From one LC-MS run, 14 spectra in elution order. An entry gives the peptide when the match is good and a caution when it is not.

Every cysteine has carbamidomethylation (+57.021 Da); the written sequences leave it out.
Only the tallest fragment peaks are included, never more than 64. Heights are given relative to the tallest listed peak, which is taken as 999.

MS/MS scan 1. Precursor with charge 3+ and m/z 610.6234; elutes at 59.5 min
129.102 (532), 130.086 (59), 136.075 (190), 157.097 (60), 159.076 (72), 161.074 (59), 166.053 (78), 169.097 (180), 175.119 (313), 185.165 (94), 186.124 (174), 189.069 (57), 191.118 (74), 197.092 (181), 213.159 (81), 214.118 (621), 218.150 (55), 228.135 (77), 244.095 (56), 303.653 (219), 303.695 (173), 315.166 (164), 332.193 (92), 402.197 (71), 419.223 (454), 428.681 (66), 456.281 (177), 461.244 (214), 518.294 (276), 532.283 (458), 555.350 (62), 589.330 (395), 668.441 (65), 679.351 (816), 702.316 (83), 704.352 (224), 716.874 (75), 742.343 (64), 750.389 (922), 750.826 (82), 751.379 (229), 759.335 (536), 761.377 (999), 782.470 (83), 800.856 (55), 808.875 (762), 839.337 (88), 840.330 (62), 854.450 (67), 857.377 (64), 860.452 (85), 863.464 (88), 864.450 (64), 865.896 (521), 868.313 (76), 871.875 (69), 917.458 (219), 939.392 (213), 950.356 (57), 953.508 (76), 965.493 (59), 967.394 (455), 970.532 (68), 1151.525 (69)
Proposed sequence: VNVNTECQIAFANATR, carrying a sodium ion in place of a proton (+21.982 Da) at an undetermined site (confidence 90%)
Precursor neutral mass: 1828.848 Da
Peaks accounted for: y1 (175.119) | a2 (186.124) | b2-NH3 (197.092) | b2 (214.118) | internal VNT (315.166) | internal IAF (332.193) | y4 (461.244) | y5 (532.283) | y6 (679.351) | y12(2+) (702.316) | y7 (750.389) | y13-NH3(2+) (750.826) | y13(2+) (759.335) | y14(2+) (808.875) | b7 (839.337) | y15-NH3(2+) (857.377) | y8 (863.464) | y15(2+) (865.896) | a8 (939.392) | b8-NH3 (950.356) | b8 (967.394) | b10 (1151.525)

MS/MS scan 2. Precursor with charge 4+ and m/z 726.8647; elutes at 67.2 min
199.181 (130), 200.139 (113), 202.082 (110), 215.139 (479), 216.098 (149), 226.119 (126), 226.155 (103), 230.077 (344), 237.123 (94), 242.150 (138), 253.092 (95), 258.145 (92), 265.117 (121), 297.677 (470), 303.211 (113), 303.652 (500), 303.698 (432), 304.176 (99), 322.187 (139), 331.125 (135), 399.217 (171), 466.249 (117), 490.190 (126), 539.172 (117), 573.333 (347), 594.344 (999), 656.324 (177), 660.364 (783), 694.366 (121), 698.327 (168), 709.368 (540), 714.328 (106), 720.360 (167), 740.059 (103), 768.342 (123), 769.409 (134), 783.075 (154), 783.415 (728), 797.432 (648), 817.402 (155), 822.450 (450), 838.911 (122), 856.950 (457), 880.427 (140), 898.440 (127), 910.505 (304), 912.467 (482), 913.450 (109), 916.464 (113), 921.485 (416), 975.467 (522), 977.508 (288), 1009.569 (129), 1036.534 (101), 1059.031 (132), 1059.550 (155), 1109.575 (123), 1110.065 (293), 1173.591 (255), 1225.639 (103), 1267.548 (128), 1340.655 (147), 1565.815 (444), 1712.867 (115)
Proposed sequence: LTNDN[+0.9840]GATYIQFPKDSEVIHSGQLQK (confidence 60%); alternatively LTNDNGATYIQ[+0.9840]FPKDSEVIHSGQLQK (confidence 15%); alternatively LTN[+0.9840]DNGATYIQFPKDSEVIHSGQLQK (confidence 15%); alternatively LTNDNGATYIQFPKDSEVIHSGQLQK with an M+1 precursor (confidence 5%)
Precursor neutral mass: 2903.430 Da
Peaks accounted for (best match): internal ND-CO (202.082) | b2 (215.139) | internal TN (216.098) | internal PK (226.155) | internal ND (230.077) | internal TY-CO (237.123) | internal IQ (242.150) | y2-NH3 (258.145) | internal TY (265.117) | y8(3+) (304.176) | internal TND (331.125) | y7(2+) (399.217) | y5 (573.333) | internal PKDSEV (656.324) | y6 (660.364) | y19(3+) (740.059) | y14(2+) (783.415) | y7 (797.432) | y15(2+) (856.950) | y8 (910.505) | y16-NH3(2+) (912.467) | y17(2+) (977.508) | y9 (1009.569) | y19(2+) (1109.575) | y21(2+) (1173.591) | y11 (1225.639) | y12 (1340.655) | y14 (1565.815) | y15 (1712.867)

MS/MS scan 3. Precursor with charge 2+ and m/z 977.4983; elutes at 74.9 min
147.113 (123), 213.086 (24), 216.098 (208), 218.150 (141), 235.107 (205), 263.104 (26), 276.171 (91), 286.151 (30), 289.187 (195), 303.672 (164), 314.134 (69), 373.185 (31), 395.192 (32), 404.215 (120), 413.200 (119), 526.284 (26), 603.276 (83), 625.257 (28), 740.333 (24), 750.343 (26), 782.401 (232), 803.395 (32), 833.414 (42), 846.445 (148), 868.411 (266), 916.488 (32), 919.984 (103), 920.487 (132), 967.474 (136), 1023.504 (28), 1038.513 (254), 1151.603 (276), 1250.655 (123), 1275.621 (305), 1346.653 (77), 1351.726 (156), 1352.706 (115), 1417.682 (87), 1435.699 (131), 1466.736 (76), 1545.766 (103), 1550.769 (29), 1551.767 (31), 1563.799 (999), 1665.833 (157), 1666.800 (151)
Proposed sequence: no reliable match
Precursor neutral mass: 1952.982 Da

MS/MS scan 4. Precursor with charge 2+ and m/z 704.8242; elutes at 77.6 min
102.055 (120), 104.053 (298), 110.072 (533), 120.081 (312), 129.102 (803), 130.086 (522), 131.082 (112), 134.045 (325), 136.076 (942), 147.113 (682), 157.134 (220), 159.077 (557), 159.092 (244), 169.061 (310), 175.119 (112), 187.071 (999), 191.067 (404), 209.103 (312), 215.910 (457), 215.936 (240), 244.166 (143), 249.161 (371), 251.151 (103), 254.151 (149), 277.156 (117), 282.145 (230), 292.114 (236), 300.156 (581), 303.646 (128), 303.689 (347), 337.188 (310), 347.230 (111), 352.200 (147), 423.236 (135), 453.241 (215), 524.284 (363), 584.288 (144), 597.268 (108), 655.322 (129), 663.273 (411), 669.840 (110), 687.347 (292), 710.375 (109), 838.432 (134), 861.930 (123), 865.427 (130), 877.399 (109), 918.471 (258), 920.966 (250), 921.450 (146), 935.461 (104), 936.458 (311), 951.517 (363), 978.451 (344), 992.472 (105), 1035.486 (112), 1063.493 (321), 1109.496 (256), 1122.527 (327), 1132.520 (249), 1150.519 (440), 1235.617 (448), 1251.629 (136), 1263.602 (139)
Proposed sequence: EGLMTTIHAYTGD (confidence 99%)
Mods: none; Bond coverage: 8 of 12; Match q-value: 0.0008; Precursor neutral mass: 1407.634 Da; Order taken from the database: E1-G2, T6-I7, H8-Y10
Peaks accounted for: a1 (102.055) | immonium M (104.053) | immonium H (110.072) | y1 (134.045) | immonium Y (136.076) | a2 (159.077) | b2-H2O (169.061) | b2 (187.071) | y2 (191.067) | b3-H2O (282.145) | y3 (292.114) | b3 (300.156) | internal TIH (352.200) | internal TIHA (423.236) | y6 (663.273) | b8-H2O (865.427) | y8 (877.399) | b9-H2O (936.458) | y9 (978.451) | y10 (1109.496)

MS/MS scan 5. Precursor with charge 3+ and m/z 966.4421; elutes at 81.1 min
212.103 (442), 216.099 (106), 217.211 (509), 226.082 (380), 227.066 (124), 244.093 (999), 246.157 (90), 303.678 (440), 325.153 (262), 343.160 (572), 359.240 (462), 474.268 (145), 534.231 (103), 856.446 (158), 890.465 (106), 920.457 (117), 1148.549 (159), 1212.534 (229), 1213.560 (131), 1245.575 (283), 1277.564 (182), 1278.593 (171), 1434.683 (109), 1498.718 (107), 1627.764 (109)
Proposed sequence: QDVPNFGYYNAETGKYEGM[+15.9949]EIDIAR with an M+1 precursor (confidence 90%)
Mods: oxidation on M19; Bond coverage: 8 of 24; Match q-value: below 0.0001; Precursor neutral mass: 2896.304 Da (M+1 peak); Order taken from the database: Q1-D2, P4-A11, T13-E17, G18-I21, A24-R25
Peaks accounted for: internal PN (212.103) | a2 (216.099) | b2-H2O (226.082) | b2-NH3 (227.066) | b2 (244.093) | y2 (246.157) | b3-H2O (325.153) | b3 (343.160) | y3 (359.240) | y4 (474.268) | y8 (920.457) | y22-CH4SO(2+) (1245.575) | y22(2+) (1277.564) | y13 (1498.718) | y14 (1627.764)

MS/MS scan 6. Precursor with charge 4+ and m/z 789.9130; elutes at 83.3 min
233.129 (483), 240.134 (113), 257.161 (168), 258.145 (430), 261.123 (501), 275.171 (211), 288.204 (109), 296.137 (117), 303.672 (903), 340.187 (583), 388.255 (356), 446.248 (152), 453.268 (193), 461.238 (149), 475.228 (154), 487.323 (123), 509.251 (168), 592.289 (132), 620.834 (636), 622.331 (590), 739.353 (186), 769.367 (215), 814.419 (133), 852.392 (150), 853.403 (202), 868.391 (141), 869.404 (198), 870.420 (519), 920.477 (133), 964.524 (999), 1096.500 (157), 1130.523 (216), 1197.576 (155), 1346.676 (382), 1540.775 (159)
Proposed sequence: ASHVNIM[+15.9949]TPYVPLELKGEGDEATSLVIQK with an M+1 precursor (confidence 90%)
Mods: oxidation on M7; Bond coverage: 10 of 28; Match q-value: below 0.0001; Precursor neutral mass: 3155.623 Da (M+1 peak); Order taken from the database: A1-H3, V4-N5, P9-Y10, V11-K16, G17-L25, Q28-K29
Peaks accounted for: y2-H2O (257.161) | y2-NH3 (258.145) | y2 (275.171) | b3 (296.137) | internal PLE (340.187) | y3 (388.255) | internal PLEL (453.268) | internal TPYV (461.238) | b9-H2O(2+) (475.228) | y4 (487.323) | b5 (509.251) | b6 (622.331) | b7 (769.367) | b8-H2O (852.392) | b8 (870.420) | b10 (1130.523) | y13 (1346.676)

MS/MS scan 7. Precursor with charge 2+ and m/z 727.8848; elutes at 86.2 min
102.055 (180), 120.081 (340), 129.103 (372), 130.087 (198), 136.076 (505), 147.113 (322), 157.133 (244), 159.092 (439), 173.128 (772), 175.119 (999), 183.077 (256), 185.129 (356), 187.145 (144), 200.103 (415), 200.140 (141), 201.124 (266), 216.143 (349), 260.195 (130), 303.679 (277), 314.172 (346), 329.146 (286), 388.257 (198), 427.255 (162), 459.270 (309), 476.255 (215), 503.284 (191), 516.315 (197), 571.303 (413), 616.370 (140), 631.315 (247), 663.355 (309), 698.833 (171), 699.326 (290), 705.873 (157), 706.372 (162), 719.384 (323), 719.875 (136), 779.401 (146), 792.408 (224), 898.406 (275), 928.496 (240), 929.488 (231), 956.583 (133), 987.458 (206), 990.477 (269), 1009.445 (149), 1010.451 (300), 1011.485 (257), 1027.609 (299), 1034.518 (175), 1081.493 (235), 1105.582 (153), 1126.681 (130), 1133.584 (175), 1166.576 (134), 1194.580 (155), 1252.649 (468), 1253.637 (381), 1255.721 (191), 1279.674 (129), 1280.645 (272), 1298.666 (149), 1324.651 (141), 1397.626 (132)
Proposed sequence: no peptide assigned
Precursor neutral mass: 1453.755 Da

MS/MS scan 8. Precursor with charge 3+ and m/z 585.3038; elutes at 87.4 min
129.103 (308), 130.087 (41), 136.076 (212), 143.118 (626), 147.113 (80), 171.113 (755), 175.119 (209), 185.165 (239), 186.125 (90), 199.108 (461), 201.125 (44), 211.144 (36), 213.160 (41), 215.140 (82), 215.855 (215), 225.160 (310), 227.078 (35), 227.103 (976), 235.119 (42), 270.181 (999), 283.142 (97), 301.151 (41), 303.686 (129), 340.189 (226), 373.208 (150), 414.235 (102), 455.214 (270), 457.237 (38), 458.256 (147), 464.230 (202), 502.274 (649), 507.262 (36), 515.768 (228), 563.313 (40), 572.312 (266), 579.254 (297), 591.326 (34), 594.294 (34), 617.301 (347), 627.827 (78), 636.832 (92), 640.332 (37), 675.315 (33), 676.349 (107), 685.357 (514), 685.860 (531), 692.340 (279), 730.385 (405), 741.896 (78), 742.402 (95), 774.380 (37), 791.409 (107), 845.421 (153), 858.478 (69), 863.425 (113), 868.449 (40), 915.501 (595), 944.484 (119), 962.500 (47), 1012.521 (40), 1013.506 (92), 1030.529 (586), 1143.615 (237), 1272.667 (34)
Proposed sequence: EEIPHSVAVVIDSMAR with an M+1 precursor (confidence 90%)
Mods: none; Bond coverage: 6 of 15; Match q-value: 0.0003; Precursor neutral mass: 1752.890 Da (M+1 peak); Order taken from the database: E1-A8, S13-A15
Peaks accounted for: y1 (175.119) | y4 (464.230) | y5 (579.254) | b6-H2O (675.315) | y6 (692.340) | b7-H2O (774.380) | y7 (791.409) | b8-H2O (845.421) | b8 (863.425) | b9-H2O (944.484) | b9 (962.500)

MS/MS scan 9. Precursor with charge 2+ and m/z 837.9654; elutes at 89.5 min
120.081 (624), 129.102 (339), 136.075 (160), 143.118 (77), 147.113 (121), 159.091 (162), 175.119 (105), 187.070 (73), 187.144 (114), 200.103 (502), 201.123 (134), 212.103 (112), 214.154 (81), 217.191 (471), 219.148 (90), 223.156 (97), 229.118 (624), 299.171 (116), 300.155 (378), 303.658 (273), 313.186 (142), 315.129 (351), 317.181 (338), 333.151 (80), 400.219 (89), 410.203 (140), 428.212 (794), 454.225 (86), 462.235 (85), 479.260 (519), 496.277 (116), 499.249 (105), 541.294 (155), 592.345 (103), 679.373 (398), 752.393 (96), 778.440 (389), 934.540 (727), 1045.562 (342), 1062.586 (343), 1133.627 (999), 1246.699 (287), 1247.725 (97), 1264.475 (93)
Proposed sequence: LDAQIAQGVVSINAFK with an M+1 precursor (confidence 99%)
Mods: none; Bond coverage: 11 of 15; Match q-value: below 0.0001; Precursor neutral mass: 1673.916 Da (M+1 peak); Order taken from the database: L1-D2, G8-V9, N13-F15
Peaks accounted for: immonium F (120.081) | y1-H2O (129.102) | y1 (147.113) | internal DA (187.070) | internal AQ (200.103) | a2 (201.123) | b2 (229.118) | internal INA (299.171) | b3 (300.155) | internal AQI (313.186) | internal DAQ (315.129) | a4 (400.219) | b4-H2O (410.203) | b4 (428.212) | y4-NH3 (462.235) | y4 (479.260) | b5 (541.294) | y5 (592.345) | y6 (679.373) | y7 (778.440) | y9 (934.540) | y10-NH3 (1045.562) | y10 (1062.586) | y11 (1133.627) | y12 (1246.699)

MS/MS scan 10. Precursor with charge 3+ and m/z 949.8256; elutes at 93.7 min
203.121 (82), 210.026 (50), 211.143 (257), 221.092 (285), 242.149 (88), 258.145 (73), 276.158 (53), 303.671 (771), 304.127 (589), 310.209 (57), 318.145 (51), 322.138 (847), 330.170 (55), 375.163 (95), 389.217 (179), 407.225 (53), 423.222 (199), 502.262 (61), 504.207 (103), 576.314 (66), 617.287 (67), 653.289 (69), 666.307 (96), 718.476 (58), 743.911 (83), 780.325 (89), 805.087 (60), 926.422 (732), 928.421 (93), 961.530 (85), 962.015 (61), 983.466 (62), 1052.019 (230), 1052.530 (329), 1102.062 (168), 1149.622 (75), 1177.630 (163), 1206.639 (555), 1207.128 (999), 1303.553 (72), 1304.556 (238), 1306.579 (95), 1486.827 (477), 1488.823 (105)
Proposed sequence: unassigned
Precursor neutral mass: 2846.455 Da

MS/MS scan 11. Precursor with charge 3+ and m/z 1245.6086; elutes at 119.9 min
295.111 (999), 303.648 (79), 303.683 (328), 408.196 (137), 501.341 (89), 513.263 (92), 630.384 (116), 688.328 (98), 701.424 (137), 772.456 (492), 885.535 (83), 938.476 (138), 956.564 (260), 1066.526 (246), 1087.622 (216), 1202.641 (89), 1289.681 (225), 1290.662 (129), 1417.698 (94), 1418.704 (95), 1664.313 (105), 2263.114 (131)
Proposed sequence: FM[+15.9949]LPNAEYLIHQPMGGTGGGTQQSDMAIAAEQLLK with an M+1 precursor (confidence 70%); alternatively FM[+15.9949]LPN[+0.9840]AEYLIHQPMGGTGGGTQQSDMAIAAEQLLK (confidence 10%); alternatively FM[+15.9949]LPNAEYLIHQPMGGTGGGTQQ[+0.9840]SDMAIAAEQLLK (confidence 5%)
Precursor neutral mass: 3733.804 Da (M+1 peak)
Peaks accounted for (best match): b2 (295.111) | b3 (408.196) | y4 (501.341) | y5 (630.384) | internal PNAEYL (688.328) | y6 (701.424) | y7 (772.456) | y8 (885.535) | y9 (956.564) | y10 (1087.622) | y11 (1202.641) | y12 (1289.681)

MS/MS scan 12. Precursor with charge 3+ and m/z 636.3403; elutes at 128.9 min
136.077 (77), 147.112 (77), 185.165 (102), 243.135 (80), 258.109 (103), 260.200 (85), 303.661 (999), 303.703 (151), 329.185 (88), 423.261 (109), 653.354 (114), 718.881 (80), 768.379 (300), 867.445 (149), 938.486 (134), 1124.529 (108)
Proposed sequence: unassigned
Precursor neutral mass: 1905.999 Da

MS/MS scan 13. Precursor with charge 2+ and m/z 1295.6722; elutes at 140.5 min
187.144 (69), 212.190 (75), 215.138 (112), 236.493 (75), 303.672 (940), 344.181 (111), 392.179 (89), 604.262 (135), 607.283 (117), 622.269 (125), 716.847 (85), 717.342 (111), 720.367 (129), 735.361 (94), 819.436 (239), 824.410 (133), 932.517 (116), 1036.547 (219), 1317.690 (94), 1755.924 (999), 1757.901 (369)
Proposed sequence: TLEYDLVPLDLGDNVIVIMNTNK with an M+1 precursor (confidence 90%)
Mods: none; Bond coverage: 10 of 22; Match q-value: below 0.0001; Precursor neutral mass: 2589.330 Da (M+1 peak); Order taken from the database: T1-L2, Y4-D5, P8-L11, G12-V15, M19-K23
Peaks accounted for: a2 (187.144) | b2 (215.138) | b3 (344.181) | internal YDL (392.179) | b5-H2O (604.262) | y5 (607.283) | b5 (622.269) | b6-H2O (717.342) | y6 (720.367) | b6 (735.361) | y7 (819.436) | y8 (932.517) | y12 (1317.690) | y16 (1755.924)

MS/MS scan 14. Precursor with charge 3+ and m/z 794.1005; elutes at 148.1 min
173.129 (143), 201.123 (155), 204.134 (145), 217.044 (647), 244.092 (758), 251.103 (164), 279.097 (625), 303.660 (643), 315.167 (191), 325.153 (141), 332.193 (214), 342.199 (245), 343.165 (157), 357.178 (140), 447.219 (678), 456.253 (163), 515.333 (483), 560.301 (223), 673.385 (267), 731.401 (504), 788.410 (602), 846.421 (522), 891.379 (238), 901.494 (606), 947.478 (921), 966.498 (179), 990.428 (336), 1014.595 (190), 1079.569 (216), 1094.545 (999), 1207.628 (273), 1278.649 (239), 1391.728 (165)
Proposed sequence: YDLGFKELIQASLLDLIDQGK with an M+1 precursor (confidence 99%)
Mods: none; Bond coverage: 13 of 20; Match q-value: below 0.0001; Precursor neutral mass: 2379.280 Da (M+1 peak); Order taken from the database: Y1-D2, L3-L8, G20-K21
Peaks accounted for: y2 (204.134) | a2 (251.103) | b2 (279.097) | y3-NH3 (315.167) | y3 (332.193) | internal LLD (342.199) | internal IDQ (357.178) | y4 (447.219) | y5 (560.301) | y6 (673.385) | y7 (788.410) | y8 (901.494) | b8 (966.498) | y9 (1014.595) | b9 (1079.569) | b10 (1207.628) | b11 (1278.649)

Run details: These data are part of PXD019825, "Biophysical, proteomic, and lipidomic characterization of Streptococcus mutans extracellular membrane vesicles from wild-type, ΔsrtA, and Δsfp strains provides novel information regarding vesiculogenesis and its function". Organism(s): Streptococcus mutans serotype C. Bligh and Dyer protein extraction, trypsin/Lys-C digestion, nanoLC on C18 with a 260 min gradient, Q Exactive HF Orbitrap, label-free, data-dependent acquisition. Enzyme used for proteolysis: trypsin. MS instrument: Q Exactive HF.